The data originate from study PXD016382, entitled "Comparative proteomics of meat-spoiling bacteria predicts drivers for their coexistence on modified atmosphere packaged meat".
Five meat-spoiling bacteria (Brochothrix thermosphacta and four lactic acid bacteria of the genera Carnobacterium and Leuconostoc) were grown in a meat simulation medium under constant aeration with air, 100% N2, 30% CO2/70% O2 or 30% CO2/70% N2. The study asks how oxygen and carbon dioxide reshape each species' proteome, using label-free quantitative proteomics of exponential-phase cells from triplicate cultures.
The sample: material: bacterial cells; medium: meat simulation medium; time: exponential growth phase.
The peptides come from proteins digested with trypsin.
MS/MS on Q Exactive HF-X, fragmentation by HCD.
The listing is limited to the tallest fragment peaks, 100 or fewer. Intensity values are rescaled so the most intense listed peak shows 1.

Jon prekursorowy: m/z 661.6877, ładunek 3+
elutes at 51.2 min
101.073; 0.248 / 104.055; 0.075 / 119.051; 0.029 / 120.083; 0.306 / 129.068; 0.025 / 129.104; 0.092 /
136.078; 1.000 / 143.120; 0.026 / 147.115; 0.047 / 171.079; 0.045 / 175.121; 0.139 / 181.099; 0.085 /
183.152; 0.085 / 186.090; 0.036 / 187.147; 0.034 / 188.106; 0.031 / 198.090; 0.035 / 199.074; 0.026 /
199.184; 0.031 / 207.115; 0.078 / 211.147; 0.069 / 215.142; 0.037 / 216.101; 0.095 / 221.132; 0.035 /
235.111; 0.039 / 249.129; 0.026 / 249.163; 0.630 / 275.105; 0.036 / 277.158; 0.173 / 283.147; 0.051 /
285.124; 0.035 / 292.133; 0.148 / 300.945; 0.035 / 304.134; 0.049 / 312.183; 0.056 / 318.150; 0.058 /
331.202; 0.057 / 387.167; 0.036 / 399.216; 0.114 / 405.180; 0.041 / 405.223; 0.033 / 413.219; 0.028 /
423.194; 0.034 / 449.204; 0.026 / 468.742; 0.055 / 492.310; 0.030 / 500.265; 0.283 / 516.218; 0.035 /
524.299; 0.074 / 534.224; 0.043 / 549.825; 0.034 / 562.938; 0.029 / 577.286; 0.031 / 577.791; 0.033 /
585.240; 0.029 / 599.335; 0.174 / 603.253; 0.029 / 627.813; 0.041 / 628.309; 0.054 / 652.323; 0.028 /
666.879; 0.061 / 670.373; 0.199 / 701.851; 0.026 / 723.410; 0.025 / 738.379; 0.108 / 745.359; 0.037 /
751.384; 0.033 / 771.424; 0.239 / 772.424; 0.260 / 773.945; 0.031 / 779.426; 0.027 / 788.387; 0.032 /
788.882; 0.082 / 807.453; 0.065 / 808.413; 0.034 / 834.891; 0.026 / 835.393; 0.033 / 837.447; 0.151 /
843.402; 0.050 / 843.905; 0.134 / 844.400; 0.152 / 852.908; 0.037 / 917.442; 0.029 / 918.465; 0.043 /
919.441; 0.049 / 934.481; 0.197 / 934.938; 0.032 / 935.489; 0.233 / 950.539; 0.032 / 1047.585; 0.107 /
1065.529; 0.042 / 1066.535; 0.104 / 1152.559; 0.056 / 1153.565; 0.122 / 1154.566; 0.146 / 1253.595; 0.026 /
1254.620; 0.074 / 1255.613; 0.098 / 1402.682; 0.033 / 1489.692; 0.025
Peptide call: QGEHVTVGQPLVSFDIEK (0.90)
Modifications: none
Formula: C88H139N23O29
Monoisotopic mass: 1982.0109 Da
Precursor error: +15.3 ppm
Explained intensity: 16%
Cleavages seen: 8 of 17
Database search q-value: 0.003
Species: Carnobacterium divergens
Neutral mass: 1982.041 Da
Peaks accounted for:
  101.073 a1
  120.083 imm. F
  129.104 y1-H2O
  147.115 y1
  186.090 b2
  318.150 b6-NH3 2+
  468.742 b9 2+
  524.299 y9 2+
  738.379 y6
  751.384 b7
  808.413 b8
  837.447 y7
  919.441 b9-NH3
  950.539 y8
  1047.585 y9
Further peaks fit a co-eluting peptide: IYQSSFTSMYTAVTSHR, charge 3, m/z 660.32; its peaks: y1 175.121, b2 277.158, y2 312.183, y3 399.216, y4 500.265, y5 599.335, y6 670.373, y7 771.424, y8 934.481, y9 1065.529, y10 1152.559